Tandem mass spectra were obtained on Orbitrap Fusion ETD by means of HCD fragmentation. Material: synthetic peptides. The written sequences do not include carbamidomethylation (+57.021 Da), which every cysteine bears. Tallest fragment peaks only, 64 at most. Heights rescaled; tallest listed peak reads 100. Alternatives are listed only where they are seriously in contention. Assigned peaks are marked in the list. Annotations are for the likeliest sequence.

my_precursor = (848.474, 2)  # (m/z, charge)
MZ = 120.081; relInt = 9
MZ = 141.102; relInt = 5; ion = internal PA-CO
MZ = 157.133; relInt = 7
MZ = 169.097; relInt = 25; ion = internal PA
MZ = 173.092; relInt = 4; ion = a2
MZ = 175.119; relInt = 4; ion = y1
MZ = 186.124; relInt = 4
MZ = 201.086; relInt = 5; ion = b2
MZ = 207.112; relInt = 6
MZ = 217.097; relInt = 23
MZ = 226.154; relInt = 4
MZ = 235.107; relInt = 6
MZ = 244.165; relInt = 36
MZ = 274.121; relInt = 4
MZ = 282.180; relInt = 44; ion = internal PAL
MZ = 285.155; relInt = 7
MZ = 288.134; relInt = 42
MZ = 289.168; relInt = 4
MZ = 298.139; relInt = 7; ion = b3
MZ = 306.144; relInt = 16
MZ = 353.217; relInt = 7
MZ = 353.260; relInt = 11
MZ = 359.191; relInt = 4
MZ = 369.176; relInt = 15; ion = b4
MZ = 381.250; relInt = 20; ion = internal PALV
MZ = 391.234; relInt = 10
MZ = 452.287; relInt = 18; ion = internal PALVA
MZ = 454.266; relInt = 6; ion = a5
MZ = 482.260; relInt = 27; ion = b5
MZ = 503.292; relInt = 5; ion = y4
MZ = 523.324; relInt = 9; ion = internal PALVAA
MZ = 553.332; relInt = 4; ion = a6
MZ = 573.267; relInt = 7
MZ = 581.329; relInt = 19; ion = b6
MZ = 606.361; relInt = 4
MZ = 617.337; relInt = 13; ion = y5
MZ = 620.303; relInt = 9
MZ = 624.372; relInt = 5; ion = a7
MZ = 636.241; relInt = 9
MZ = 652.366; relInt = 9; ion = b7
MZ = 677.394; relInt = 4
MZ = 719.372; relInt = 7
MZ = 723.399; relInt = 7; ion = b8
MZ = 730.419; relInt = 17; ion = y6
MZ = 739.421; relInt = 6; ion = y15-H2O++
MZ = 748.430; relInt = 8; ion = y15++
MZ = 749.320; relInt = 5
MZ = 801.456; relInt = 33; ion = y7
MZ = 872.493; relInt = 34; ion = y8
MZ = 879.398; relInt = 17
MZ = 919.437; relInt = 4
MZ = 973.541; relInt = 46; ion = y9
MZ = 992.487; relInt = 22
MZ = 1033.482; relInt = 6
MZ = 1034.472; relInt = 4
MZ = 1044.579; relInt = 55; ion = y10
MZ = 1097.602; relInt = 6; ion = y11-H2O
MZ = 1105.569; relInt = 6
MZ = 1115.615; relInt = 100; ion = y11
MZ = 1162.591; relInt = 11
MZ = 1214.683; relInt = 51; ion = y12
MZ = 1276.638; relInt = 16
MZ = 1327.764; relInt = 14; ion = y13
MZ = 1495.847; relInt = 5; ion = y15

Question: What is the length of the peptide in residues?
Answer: Residues: 17.

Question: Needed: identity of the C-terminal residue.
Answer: Arginine, symbol R.

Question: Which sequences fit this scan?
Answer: AEPALVAATAALNTLNR (almost certain)
Probable second peptide in the scan: FSAINGLLCVNFDPK, 2+, precursor 847.93. Ions: b2 235.107, y2 244.165, b3 306.144, y3 359.191, y5 620.303, y6 719.372, y7 879.398, y8 992.487, y9 1105.569, y10 1162.591, y11 1276.638